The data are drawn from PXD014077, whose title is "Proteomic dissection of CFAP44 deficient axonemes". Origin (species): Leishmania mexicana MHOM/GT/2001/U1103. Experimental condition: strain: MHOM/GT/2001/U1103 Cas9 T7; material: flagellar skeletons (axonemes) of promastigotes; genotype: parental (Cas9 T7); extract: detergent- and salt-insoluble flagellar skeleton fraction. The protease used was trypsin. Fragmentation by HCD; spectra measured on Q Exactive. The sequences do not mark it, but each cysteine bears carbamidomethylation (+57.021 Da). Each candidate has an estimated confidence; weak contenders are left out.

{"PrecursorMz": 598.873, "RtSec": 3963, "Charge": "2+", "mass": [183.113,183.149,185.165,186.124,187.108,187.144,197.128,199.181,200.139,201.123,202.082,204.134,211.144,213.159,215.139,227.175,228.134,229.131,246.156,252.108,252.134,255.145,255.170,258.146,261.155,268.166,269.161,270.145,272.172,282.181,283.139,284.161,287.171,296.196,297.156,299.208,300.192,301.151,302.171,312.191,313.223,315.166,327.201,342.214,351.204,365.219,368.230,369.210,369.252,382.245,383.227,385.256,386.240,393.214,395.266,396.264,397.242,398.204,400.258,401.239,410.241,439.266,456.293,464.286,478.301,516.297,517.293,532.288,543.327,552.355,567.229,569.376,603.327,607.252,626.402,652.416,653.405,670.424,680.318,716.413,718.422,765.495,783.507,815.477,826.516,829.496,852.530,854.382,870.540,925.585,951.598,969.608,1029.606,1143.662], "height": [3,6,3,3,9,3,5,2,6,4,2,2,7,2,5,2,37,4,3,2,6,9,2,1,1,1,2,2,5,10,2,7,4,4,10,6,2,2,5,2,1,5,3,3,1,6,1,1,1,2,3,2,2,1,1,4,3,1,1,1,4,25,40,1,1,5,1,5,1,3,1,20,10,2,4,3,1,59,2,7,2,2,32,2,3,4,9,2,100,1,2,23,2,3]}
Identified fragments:
m/z 183.11: SL-H2O internal
m/z 183.15: LP-CO internal
m/z 185.17: IV-CO internal
m/z 187.14: LT-CO internal
m/z 197.13: LT-H2O internal
m/z 200.14: a3
m/z 201.12: SL internal
m/z 211.14: LP internal
m/z 213.16: IV internal
m/z 215.14: LT internal
m/z 228.13: b3
m/z 229.13: y2-NH3
m/z 246.16: y2
m/z 282.18: PLA internal
m/z 284.16: SLT-H2O internal
m/z 299.21: a4
m/z 300.19: IVS internal
m/z 302.17: SLT internal
m/z 312.19: TLP internal
m/z 327.20: b4
m/z 342.21: y3-NH3
m/z 395.27: LPLA internal
m/z 401.24: VSLT internal
m/z 439.27: y4-NH3
m/z 456.29: y4
m/z 552.36: y5-NH3
m/z 569.38: y5
m/z 652.42: y6-H2O
m/z 670.42: y6
m/z 765.50: y7-H2O
m/z 783.51: y7
m/z 852.53: y8-H2O
m/z 870.54: y8
m/z 969.61: y9
Possible identities: {"GGIVSLTLPLAR": "99%"}
Theoretical neutral mass: 1195.7289 Da
Explained intensity: 72%
Bonds covered: 7 of 11
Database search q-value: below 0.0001
From protein: 3-oxoacyl-(Acyl-carrier protein) reductase,putative (LMXM_24_2030, E9AX49)
Position in protein: 173-184
Precursor neutral mass: 1195.731 Da
Residues whose order the peaks leave open: G1-I3, P9-L10, A11-R12
Further peaks fit a co-eluting peptide: SVTPMHNSLLLSMIPR (3+), giving b2 187.11, y2 272.17, y3 385.26, y4 516.30, y5 603.33, y6 716.41, y7 829.50, b8 854.38, y9 1029.61, y10 1143.66